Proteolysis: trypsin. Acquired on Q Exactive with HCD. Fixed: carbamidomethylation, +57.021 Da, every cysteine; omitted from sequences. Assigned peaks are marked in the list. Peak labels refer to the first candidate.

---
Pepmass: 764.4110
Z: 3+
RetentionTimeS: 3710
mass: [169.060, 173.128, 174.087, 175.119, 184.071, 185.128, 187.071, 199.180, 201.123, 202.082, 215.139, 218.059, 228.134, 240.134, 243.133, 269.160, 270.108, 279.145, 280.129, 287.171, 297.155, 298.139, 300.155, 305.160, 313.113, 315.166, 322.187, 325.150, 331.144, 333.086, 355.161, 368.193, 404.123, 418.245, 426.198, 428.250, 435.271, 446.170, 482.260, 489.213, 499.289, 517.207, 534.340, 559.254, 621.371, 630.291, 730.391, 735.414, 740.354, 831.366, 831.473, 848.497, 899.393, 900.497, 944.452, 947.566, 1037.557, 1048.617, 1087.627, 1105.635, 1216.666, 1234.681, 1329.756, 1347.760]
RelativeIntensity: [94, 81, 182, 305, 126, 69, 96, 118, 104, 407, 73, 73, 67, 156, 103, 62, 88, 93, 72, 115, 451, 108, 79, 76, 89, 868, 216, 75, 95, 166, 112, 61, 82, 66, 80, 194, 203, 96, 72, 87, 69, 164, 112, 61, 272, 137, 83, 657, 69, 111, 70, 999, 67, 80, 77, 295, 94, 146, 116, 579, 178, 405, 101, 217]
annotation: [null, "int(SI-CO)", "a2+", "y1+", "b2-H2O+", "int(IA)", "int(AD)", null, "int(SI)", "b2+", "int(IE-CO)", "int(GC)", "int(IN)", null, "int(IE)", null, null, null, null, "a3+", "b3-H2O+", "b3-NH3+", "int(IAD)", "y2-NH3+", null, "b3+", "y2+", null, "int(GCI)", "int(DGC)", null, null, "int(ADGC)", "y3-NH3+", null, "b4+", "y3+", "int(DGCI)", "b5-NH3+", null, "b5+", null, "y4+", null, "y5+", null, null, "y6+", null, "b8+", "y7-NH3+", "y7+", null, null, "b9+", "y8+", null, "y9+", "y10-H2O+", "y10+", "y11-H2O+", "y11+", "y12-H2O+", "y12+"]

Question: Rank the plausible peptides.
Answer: NSIIADGCIIEGTVINSVLFR 99%

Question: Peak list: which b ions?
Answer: b2, b3, b4, b5, b8 and b9.

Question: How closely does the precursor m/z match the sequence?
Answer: The error is +5.3 ppm relative to the theoretical m/z of 764.4070.

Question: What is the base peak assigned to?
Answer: Identity of m/z 848.497: y7+ - the last 7 residues (INSVLFR), charge 1+.